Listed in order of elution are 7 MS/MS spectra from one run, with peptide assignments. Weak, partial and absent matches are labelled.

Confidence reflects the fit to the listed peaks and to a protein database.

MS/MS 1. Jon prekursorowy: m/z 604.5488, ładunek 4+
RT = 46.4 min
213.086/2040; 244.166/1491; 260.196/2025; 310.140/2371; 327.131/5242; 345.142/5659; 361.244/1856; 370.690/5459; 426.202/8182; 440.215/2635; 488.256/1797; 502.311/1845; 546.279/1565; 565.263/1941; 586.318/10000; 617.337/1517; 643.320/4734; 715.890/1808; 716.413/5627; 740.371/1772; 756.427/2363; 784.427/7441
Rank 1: none found
Neutral mass: 2414.166 Da

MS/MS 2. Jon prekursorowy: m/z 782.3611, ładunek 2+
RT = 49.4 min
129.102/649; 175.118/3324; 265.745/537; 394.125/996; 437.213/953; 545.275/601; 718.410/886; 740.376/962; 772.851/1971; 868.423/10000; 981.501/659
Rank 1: YDDSTIPPENQQR at M+1
Estimated confidence: very likely
Calculated monoisotopic mass: 1561.7009 Da | Matched intensity: 81% | Protein's organism: Saccharomyces cerevisiae | Neutral mass: 1562.708 Da (M+1 peak) | Order taken from the database: Y1-D3, S4-T5, P7-E9, N10-Q12
Explained peaks:
y1: 175.118
b3: 394.125
y4: 545.275
p-H2O++: 772.851
y7: 868.423
y8: 981.501

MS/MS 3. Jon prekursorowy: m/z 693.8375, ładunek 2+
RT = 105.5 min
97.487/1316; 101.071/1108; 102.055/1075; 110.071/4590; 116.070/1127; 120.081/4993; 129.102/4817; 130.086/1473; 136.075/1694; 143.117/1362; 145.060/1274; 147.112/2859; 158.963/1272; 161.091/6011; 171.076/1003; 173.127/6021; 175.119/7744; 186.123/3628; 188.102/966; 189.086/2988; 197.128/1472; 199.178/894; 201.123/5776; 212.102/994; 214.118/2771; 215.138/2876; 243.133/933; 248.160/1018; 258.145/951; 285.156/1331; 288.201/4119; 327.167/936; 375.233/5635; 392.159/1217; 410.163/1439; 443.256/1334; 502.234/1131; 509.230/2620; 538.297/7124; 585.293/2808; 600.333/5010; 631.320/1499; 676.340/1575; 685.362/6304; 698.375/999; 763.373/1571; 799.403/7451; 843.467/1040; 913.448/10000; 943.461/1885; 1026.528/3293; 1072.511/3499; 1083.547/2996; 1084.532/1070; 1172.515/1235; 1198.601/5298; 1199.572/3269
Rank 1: TSN(+0.98)GLNNFYSIR
Estimated confidence: very likely
Calculated monoisotopic mass: 1385.6575 Da | Matched intensity: 52% | Protein's organism: Saccharomyces cerevisiae | Neutral mass: 1385.660 Da | Order taken from the database: T1-S2
Explained peaks:
imm F: 120.081
imm Y: 136.075
a2: 161.091
b2-H2O: 171.076
int SI-CO: 173.127
y1: 175.119
b2: 189.086
int SI: 201.123
int GLN: 285.156
y2: 288.201
y3: 375.233
y4: 538.297
y5: 685.362
y6: 799.403
y7: 913.448
y8: 1026.528
y9: 1083.547

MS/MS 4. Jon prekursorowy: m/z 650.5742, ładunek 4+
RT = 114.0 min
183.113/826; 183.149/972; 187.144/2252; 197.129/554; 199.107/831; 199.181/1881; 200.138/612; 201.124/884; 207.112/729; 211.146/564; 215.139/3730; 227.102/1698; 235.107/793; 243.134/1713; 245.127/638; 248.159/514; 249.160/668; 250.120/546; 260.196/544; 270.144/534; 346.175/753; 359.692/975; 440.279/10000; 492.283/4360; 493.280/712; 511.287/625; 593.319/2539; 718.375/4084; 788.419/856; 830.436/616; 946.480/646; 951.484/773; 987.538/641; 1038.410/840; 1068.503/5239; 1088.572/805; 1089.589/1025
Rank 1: IEGPEKVDYESKFEEVPEPFTK at M+2
Estimated confidence: toss-up
Neutral mass: 2598.268 Da (M+2 peak)
Explained peaks:
a2: 215.139
b2: 243.134
y2: 248.159
int PFT: 346.175
y6++: 359.692
y4: 492.283
y6: 718.375
y8: 946.480

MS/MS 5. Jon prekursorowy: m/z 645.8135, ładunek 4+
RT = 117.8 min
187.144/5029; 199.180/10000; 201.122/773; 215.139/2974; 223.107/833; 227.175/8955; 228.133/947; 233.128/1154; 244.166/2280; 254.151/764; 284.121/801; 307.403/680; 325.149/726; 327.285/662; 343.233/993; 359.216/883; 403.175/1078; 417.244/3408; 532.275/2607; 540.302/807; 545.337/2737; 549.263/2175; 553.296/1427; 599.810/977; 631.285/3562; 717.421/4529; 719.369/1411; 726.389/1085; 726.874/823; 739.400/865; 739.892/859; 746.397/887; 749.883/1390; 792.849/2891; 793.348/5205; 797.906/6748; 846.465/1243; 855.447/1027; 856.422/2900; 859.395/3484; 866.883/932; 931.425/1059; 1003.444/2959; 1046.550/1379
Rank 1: RMDIDLDSGHSLEDFEATKLER at M+3
Estimated confidence: very likely
Calculated monoisotopic mass: 2576.2177 Da | Matched intensity: 35% | Protein's organism: Saccharomyces cerevisiae | Neutral mass: 2579.225 Da (M+3 peak) | Order taken from the database: R1-D3, I4-D5, L6-D7, S8-G9, S11-D14, A17-T18, L20-R22
Explained peaks:
int TKL: 343.233
y6++: 359.216
b3: 403.175
y3: 417.244
y4: 545.337
b5: 631.285
y6: 717.421
y12++: 719.369
b14++: 792.849
b14++ 13C: 793.348
y7: 846.465
b7: 859.395
b9: 1003.444

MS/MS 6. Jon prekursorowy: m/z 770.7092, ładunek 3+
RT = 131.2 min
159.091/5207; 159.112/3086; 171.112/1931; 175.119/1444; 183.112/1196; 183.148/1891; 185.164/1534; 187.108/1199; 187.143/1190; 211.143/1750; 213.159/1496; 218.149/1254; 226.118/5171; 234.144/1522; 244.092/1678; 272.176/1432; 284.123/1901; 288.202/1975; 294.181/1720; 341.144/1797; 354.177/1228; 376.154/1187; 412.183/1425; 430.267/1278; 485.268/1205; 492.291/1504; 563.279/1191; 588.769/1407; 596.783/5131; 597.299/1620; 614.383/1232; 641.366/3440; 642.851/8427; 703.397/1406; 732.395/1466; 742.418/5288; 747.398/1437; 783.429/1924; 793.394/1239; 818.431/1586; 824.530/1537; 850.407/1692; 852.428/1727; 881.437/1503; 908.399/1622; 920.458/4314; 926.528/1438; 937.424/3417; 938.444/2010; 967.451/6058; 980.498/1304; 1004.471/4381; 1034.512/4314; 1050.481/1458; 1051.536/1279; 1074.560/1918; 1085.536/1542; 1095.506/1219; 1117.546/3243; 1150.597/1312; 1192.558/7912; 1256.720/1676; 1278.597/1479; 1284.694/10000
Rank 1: FEQDKAN(+0.98)GLIPQDAEINMFK at M+1
Estimated confidence: toss-up
Neutral mass: 2309.106 Da (M+1 peak)
Explained peaks:
int AN(+0.98)G: 244.092
y2: 294.181
int PQD: 341.144
int PQDA: 412.183
y10++: 596.783
y7: 852.428
y8: 967.451
b9: 1004.471
y9: 1095.506
b10: 1117.546
y10: 1192.558

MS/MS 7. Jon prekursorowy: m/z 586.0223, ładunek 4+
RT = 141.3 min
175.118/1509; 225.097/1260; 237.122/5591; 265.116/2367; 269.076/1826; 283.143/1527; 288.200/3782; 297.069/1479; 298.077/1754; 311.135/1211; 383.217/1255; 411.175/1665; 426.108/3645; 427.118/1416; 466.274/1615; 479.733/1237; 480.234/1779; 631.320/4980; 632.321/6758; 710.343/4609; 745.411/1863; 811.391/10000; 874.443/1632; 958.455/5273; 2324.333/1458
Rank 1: WSHWLSSYATYFTEDYKR at M+1
Estimated confidence: very likely
Calculated monoisotopic mass: 2339.0647 Da | Matched intensity: 39% | Protein's organism: Saccharomyces cerevisiae | Neutral mass: 2340.060 Da (M+1 peak) | Order taken from the database: W1-H3, W4-L5, S6-Y11, T13-D15, Y16-K17
Explained peaks:
y1: 175.118
b3: 411.175
y3: 466.274
y7++: 479.733
y7++ 13C: 480.234
b5: 710.343
y6: 811.391
y7: 958.455

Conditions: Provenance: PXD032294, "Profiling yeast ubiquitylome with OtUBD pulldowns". Sample organism: Saccharomyces cerevisiae. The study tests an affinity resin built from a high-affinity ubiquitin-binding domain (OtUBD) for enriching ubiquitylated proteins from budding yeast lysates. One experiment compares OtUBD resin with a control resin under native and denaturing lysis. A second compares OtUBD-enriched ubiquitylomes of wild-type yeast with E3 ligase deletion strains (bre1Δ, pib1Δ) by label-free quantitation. Sample conditions: material: whole cell lysate, affinity pulldown eluate; medium: YPD; time: mid-exponential phase. Digestion: trypsin. Note that the instrument was Q Exactive.